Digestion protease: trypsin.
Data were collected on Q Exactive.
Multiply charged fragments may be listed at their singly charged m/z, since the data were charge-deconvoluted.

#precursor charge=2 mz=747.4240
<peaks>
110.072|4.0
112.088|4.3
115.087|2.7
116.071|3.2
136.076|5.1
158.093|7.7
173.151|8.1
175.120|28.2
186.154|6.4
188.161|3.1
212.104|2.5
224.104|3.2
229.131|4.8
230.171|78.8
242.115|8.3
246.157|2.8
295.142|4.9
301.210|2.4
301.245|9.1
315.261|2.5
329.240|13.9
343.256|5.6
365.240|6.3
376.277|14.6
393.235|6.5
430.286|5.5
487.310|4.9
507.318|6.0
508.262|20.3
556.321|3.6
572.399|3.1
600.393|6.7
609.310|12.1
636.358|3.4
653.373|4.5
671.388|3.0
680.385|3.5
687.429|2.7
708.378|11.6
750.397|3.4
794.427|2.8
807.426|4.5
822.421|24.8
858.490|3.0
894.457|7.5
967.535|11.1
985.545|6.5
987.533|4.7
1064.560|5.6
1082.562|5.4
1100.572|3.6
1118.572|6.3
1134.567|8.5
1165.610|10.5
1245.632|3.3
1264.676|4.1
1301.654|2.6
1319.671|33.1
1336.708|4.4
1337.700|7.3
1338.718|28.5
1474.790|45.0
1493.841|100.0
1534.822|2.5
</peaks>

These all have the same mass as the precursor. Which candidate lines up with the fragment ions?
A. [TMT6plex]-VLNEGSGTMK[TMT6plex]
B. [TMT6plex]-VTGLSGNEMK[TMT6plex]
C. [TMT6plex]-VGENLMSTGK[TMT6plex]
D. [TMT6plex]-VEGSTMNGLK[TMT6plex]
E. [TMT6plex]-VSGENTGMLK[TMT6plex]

Choice B, [TMT6plex]-VTGLSGNEMK[TMT6plex]. Tally of matched b and y ions: 6 for A, 16 for B, 4 for C, 4 for D and 4 for E.

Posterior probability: 99%
Labelled peaks:
| m/z | ion |
|---|---|
| 376.277 | y1 |
| 507.318 | y2 |
| 636.358 | y3 |
| 750.397 | y4 |
| 807.426 | y5 |
| 894.457 | y6 |
| 1064.560 | y8 |
| 1165.610 | y9 |
| 329.240 | b1 |
| 430.286 | b2 |
| 487.310 | b3 |
| 600.393 | b4 |
| 687.429 | b5 |
| 858.490 | b7 |
| 987.533 | b8 |
| 1118.572 | b9 |
| 1100.572 | b9-H2O |
| 301.245 | a1 |
| 572.399 | a4 |
| 1493.841 | parent |
| 230.171 | intact tag |